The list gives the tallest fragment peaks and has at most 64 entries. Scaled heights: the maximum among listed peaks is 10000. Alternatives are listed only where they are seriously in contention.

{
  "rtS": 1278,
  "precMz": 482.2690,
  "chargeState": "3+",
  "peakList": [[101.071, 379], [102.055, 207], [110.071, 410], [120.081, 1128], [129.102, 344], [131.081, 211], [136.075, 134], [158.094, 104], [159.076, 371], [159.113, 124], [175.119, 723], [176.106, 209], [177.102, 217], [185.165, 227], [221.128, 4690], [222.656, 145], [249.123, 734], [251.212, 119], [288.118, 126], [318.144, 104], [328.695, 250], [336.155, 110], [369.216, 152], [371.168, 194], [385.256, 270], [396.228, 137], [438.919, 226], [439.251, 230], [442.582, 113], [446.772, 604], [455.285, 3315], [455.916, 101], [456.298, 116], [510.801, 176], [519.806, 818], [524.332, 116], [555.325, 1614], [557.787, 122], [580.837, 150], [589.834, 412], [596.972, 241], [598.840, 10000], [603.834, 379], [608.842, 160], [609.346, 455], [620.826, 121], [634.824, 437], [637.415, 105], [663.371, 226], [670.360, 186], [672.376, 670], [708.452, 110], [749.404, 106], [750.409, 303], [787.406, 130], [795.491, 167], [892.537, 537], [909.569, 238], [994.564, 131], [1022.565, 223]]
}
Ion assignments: [(102.06, "E immonium"), (120.08, "F immonium"), (131.08, "SA-CO internal"), (158.09, "y1-NH3"), (159.08, "SA internal"), (175.12, "y1"), (221.13, "a2"), (249.12, "b2"), (288.12, "SAE internal"), (318.14, "b3-H2O"), (336.16, "b3"), (369.22, "PSAI internal"), (385.26, "y3"), (446.77, "y8-NH3 2+"), (455.29, "y8 2+"), (510.80, "y9-H2O 2+"), (519.81, "y9 2+"), (524.33, "y4-NH3"), (555.33, "y10 2+"), (589.83, "y11-H2O 2+"), (598.84, "y11 2+"), (637.42, "y5-NH3"), (663.37, "y12-H2O 2+"), (672.38, "y12 2+"), (708.45, "y6-NH3"), (892.54, "y8-NH3"), (909.57, "y8")]
Call: TFSAEPSAIRPIR
How sure: 99%
Elemental formula: C64H105N19O19
Calculated mass: 1443.7834 Da
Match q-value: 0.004
Organism: Akkermansia muciniphila
Neutral mass: 1443.785 Da
Cleavage: one end was not made by the enzyme

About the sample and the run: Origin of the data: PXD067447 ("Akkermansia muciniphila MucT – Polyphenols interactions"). The sample under study is from Akkermansia muciniphila ATCC BAA-835. Sample conditions: strain: MucT (ATCC BAA-835); material: cells; medium: basal medium; treatment: vehicle control; time: 21 h. Protease used: trypsin. Fragmentation: HCD; instrument: Orbitrap Exploris 480.